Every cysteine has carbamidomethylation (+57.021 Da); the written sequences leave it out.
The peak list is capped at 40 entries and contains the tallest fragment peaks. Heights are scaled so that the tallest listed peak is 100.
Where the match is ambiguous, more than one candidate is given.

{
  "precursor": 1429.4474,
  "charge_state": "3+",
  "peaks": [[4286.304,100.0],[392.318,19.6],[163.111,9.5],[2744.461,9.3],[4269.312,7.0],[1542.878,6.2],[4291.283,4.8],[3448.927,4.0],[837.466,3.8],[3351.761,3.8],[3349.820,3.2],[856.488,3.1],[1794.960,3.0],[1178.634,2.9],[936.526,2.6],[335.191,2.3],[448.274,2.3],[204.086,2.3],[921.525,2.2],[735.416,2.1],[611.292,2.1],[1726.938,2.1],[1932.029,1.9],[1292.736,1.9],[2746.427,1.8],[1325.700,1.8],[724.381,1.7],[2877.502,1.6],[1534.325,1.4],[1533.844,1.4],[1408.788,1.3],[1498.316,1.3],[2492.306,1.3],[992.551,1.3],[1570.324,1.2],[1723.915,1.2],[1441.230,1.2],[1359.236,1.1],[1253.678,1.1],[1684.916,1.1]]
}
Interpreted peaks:
y3+ 335.19
y4+ 448.27
b5+ 611.29
b6+ 724.38
y7+ 735.42
b7+ 837.47
y9+ 921.53
b8+ 936.53
y10+ 992.55
b12+ 1292.74
b25++ 1325.70
y13+ 1408.79
b14+ 1542.88
y16+ 1723.92
b32++ 1726.94
y17+ 1794.96
y18+ 1932.03
b23+ 2492.31
y26+ 2744.46
precursor+ 4286.30
Best candidate: LLSHCLLVTLAAHLPAEFTPAVHASLDK(+27.99)FLASVSTVLTSK
Confidence: 40%
Neutral mass: 4285.320 Da

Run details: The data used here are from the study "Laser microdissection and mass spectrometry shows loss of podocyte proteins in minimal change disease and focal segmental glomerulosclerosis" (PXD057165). Sample from Homo sapiens. FFPE kidney sections on PEN slides, deparaffinized; glomeruli laser-microdissected; proteins extracted by heating at 98°C in Tris/zwittergent, reduced with TCEP, alkylated with iodoacetamide, digested with trypsin/LysC; label-free LC-MS/MS on Q Exactive. Sample details: material: kidney glomeruli (laser-microdissected, FFPE biopsy); clinical group: minimal change disease. Digestion of the proteins employed trypsin. The instrument used was Q Exactive.